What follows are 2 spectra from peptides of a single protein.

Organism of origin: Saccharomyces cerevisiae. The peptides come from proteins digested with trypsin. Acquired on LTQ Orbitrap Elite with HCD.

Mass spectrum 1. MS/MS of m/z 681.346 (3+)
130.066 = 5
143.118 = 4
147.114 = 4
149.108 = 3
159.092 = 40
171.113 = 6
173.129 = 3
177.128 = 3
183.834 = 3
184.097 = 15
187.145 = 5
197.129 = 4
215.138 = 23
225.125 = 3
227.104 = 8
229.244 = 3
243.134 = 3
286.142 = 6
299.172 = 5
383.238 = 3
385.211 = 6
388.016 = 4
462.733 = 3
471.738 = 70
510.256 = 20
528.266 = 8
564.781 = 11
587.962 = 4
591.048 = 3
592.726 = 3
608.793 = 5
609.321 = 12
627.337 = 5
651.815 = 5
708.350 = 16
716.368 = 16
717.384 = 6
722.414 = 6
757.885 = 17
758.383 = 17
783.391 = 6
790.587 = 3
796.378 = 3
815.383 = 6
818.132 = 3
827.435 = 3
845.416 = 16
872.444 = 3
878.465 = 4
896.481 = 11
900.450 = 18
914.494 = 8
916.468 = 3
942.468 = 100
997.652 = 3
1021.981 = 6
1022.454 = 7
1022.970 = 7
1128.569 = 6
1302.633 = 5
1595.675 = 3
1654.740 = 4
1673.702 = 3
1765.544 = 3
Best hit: ELGK(+100.02)VLSSWPEGFEVHK, probability 99%
Peaks accounted for: 143.118 is int. LG-CO | 147.114 is y1 | 159.092 is W immonium | 171.113 is int. LG | 215.138 is a2 | 225.125 is b2-H2O | 227.104 is int. PE | 243.134 is b2 | 286.142 is int. GK(+100.02) | 383.238 is y3 | 385.211 is int. GK(+100.02)V | 462.733 is y8-H2O^2 | 471.738 is y8^2 | 510.256 is b4-H2O | 528.266 is b4 | 564.781 is y9^2 | 609.321 is b5-H2O | 627.337 is b5 | 651.815 is y11^2 | 708.350 is y12^2 | 716.368 is y6 | 722.414 is b6-H2O | 757.885 is y13^2 | 758.383 is y13^2+i | 827.435 is b7 | 845.416 is y7 | 896.481 is b8-H2O | 900.450 is y15^2 | 914.494 is b8 | 942.468 is y8 | 1128.569 is y9 | 1302.633 is y11

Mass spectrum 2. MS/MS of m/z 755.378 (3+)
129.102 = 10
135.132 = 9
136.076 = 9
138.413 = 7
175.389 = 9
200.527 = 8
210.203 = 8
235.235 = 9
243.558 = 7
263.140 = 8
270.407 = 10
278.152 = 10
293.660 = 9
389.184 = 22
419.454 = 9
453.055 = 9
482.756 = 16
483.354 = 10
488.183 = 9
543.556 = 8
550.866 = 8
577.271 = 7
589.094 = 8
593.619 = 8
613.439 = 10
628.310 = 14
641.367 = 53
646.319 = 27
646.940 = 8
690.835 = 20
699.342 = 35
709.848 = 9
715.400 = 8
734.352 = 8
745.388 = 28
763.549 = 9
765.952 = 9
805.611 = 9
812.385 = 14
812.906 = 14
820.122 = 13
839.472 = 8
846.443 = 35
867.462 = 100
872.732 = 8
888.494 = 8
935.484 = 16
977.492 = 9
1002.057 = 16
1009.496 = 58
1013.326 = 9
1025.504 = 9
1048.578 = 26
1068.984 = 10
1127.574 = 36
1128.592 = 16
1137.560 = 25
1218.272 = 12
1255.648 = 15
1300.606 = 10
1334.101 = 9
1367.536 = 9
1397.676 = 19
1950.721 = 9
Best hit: ERIEIPEPYQYTVDQK(+100.02)R, probability 99%
Peaks accounted for: 136.076 is Y immonium | 389.184 is int. PYQ | 482.756 is b8^2 | 628.310 is b10^2 | 641.367 is b5 | 646.319 is y4 | 690.835 is y10-NH3^2 | 699.342 is y10^2 | 709.848 is b11^2 | 745.388 is y5 | 812.385 is y12^2 | 839.472 is a7 | 846.443 is y6 | 867.462 is b7 | 1009.496 is y7 | 1127.574 is b9 | 1137.560 is y8 | 1255.648 is b10 | 1300.606 is y9 | 1397.676 is y10

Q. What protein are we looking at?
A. 2-oxoglutarate dehydrogenase, mitochondrial (KGD1, P20967).

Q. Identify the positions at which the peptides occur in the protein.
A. ERIEIPEPYQYTVDQKR (230-246), ELGKVLSSWPEGFEVHK (611-627).

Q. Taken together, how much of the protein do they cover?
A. 34 of its 1014 residues (3%).